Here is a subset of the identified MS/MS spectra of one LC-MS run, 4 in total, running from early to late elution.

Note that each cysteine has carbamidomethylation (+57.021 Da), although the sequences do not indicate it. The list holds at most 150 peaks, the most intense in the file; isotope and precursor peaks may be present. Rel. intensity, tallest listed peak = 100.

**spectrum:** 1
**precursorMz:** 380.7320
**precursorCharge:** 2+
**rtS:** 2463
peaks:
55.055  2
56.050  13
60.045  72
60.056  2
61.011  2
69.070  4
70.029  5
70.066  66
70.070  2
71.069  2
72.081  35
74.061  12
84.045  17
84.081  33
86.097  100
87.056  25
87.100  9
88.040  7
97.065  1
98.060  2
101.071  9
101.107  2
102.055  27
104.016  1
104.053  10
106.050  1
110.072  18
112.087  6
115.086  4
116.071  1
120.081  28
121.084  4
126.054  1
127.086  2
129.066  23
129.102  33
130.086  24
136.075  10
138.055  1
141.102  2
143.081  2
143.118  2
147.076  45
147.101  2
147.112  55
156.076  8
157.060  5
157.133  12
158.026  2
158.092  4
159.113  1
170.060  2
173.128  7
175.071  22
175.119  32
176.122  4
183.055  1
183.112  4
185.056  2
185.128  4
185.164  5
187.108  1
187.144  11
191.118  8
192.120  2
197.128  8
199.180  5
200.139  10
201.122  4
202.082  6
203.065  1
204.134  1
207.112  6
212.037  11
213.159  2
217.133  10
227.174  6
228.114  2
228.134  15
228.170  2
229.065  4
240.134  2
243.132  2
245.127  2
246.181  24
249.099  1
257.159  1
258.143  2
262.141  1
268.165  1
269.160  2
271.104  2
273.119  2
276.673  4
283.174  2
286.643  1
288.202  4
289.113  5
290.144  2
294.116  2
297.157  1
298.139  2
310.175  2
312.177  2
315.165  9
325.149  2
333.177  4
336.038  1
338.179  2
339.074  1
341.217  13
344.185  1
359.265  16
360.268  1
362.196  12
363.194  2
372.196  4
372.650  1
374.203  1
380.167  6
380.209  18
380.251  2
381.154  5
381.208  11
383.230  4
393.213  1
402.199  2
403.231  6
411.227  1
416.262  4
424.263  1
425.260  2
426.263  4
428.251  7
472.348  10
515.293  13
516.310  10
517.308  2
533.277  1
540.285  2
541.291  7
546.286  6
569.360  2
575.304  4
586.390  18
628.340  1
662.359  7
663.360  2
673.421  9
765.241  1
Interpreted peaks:
y1: 147.112
y2: 246.181
y3: 359.265
y4: 472.348
y5: 586.390
y6: 673.421
b2: 175.071
b3: 289.113
b4: 402.199
y1-H2O: 129.102
y1-NH3: 130.086
y2-H2O: 228.170
y5-NH3: 569.360
b2-H2O: 157.060
b3-H2O: 271.104
a1: 60.045
a2: 147.076
a4: 374.203
int SNI-H2O: 297.157
int SNI: 315.165
int NIL: 341.217
int SNIL: 428.251
imm. V: 72.081
imm. K-NH3: 84.081
imm. L/I: 86.097
imm. N: 87.056
imm. K: 101.107
imm. L/I M+1: 87.100
y3 M+1: 360.268
Matches:
- SSNILVK - almost certain, 99%
Calculated mass: 759.4491 Da
Error: +0.5 ppm
Source protein: TGF-beta receptor type-2 (Tgfbr2, Q62312)
Protein positions: 382-388

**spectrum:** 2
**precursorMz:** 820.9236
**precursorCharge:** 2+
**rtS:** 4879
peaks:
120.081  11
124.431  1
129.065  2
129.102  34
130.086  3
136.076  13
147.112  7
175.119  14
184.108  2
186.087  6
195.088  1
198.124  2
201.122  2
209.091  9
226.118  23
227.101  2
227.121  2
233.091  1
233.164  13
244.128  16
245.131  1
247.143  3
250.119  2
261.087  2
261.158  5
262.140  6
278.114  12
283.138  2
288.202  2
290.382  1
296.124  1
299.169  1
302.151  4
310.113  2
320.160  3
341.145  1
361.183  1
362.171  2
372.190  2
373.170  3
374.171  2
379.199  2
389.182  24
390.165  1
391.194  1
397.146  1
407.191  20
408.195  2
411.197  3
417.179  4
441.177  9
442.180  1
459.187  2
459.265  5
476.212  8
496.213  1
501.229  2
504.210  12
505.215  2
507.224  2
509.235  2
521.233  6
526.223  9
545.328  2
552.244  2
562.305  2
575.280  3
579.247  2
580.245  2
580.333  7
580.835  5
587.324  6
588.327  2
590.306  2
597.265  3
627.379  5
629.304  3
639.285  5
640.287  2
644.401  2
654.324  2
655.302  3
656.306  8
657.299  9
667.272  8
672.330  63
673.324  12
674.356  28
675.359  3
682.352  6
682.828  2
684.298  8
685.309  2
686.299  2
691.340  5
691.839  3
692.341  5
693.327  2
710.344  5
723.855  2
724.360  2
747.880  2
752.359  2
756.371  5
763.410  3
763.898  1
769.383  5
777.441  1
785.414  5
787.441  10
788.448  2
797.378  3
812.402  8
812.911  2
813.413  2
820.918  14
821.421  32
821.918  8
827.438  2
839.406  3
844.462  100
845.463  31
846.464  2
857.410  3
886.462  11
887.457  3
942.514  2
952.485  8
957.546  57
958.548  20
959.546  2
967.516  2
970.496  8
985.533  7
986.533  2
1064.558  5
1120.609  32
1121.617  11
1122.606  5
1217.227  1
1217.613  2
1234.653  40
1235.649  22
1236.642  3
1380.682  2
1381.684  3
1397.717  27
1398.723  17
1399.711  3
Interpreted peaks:
y1: 175.119
y2: 288.202
y4: 459.265
y5: 587.324
y6: 674.356
y7: 787.441
y8: 844.462
y9: 957.546
y10: 1120.609
y11: 1234.653
y12: 1397.717
y13^2: 763.410
b2: 244.128
b3: 407.191
b4: 521.233
b5: 684.298
b6: 797.378
y8-NH3: 827.438
y11-NH3: 1217.613
y12-NH3: 1380.682
b2-H2O: 226.118
b2-NH3: 227.101
b3-H2O: 389.182
b3-NH3: 390.165
b4-NH3: 504.210
b5-NH3: 667.272
a3: 379.199
a5: 656.306
a6: 769.383
precursor-NH3^2: 812.402
precursor^2: 820.918
int QG: 186.087
int LS: 201.122
int YN-CO: 250.119
int YN: 278.114
int NYI: 391.194
int YNY: 441.177
imm. Y: 136.076
b2-H2O M+1: 227.121
b2 M+1: 245.131
b3 M+1: 408.195
int YNY M+1: 442.180
b4-NH3 M+1: 505.215
y5 M+1: 588.327
y6 M+1: 675.359
y7 M+1: 788.448
precursor-NH3^2 M+1: 812.911
precursor-NH3^2 M+2: 813.413
y8 M+1: 845.463
y8 M+2: 846.464
y9 M+1: 958.548
y9 M+2: 959.546
y10 M+1: 1121.617
y11 M+1: 1235.649
y12-NH3 M+1: 1381.684
y12 M+1: 1398.723
Matches:
- DKYNYIGLSQGNLR - almost certain, 99%
Calculated mass: 1639.8318 Da
Error: +0.5 ppm
Source protein: Ran-binding protein 10 (Ranbp10, Q6VN19)
Protein positions: 61-74

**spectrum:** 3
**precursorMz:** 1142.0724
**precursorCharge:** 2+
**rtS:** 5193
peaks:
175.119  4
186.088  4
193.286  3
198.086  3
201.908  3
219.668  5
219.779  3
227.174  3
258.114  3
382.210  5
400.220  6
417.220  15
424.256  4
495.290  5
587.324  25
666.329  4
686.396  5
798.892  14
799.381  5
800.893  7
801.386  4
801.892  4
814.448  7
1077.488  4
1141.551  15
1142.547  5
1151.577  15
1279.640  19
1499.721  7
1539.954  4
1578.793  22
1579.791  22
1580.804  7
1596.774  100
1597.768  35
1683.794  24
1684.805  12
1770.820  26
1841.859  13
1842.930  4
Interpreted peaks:
y1: 175.119
y3: 417.220
y5: 587.324
y6: 686.396
y7: 814.448
y10: 1151.577
y11: 1279.640
y13: 1499.721
y14: 1596.774
y14^2: 798.892
y15: 1683.794
y16: 1770.820
y17: 1841.859
b2: 227.174
b5-H2O: 424.256
b6-H2O: 495.290
y14 M+1: 1597.768
y15 M+1: 1684.805
Matches:
- LLGSAASSPGYQSSYQVGINQR - almost certain, 99%
Calculated mass: 2282.1291 Da
Error: +0.5 ppm
Source protein: CTTNBP2 N-terminal-like protein (Cttnbp2nl, Q99LJ0)
Protein positions: 437-458

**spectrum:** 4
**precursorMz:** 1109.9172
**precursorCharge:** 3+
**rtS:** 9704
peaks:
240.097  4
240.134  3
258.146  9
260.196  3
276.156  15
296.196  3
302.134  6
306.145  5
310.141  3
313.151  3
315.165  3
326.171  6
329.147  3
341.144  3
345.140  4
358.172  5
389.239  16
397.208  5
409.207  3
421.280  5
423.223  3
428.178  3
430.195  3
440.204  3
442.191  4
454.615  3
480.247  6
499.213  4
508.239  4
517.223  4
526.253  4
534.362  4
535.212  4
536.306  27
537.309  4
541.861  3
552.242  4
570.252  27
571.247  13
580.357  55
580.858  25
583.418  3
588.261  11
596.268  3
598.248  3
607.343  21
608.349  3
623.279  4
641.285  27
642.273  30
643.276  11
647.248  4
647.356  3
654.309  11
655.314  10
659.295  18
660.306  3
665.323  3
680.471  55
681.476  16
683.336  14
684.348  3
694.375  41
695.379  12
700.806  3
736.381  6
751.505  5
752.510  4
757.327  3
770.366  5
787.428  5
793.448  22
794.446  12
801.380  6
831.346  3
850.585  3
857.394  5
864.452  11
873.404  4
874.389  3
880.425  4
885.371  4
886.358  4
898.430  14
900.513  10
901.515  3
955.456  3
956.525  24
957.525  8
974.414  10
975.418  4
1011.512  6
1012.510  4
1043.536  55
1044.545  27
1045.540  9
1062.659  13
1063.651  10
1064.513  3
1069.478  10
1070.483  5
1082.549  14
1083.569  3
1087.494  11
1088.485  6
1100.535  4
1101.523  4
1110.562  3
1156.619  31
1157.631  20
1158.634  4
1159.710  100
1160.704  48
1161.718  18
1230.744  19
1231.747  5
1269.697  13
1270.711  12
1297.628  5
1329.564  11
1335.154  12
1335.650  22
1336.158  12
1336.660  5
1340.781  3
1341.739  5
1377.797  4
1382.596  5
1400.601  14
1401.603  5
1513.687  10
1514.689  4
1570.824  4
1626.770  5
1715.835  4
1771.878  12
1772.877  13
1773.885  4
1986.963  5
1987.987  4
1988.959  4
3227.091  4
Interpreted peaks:
y2: 260.196
y5: 583.418
y6: 680.471
y7: 751.505
y8: 850.585
y10: 1062.659
y11: 1159.710
y11^2: 580.357
y12: 1230.744
y13: 1377.797
b3: 302.134
b6: 647.248
b9: 974.414
b10: 1087.494
b12: 1297.628
b8-H2O: 885.371
b8-NH3: 886.358
b10-H2O: 1069.478
int PPD: 310.141
int LPD: 326.171
int AEQ: 329.147
int PDLA: 397.208
int PPDV: 409.207
int LPLP: 421.280
int PLPD: 423.223
int PPDVA: 480.247
int PDLAE: 526.253
int PPLLI: 534.362
int PLPDL: 536.306
int PLPDLA: 607.343
int PDLAEQ: 654.309
int PLPDL M+1: 537.309
y11^2 M+1: 580.858
int PLPDLA M+1: 608.349
y6 M+1: 681.476
y7 M+1: 752.510
b9 M+1: 975.418
b10-H2O M+1: 1070.483
y11 M+1: 1160.704
y12 M+1: 1231.747
Matches:
- TEADTEQQALPLPDLAEQFAPPDVAPPLLIK - highly likely, 90%
Calculated mass: 3326.7286 Da
Error: +0.4 ppm
Source protein: Phosphatidylinositol 3-kinase regulatory subunit alpha (Pik3r1, P26450)
Protein positions: 104-134

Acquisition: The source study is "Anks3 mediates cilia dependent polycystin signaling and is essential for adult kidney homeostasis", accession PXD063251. The sample comes from Mus musculus. The study asks how Anks3 mediates cilia-dependent polycystin signaling in the kidney. Anks3 was immunoprecipitated from primary kidney cell cultures of an inducible Pkd1 conditional mouse line, with (Pkd1 knockout) or without (wild type) in vitro doxycycline induction, three mice each. The Anks3 interactors and phosphorylation changes were compared by label-free proteomics. Sample conditions: strain: Pkd1 flox/flox; Pax8rtTA; TetOCre; material: primary kidney cell culture; extract: anti-Anks3 immunoprecipitate, 75 kDa gel band. Peptides were generated by digestion with trypsin. Note that the instrument was Q Exactive Plus.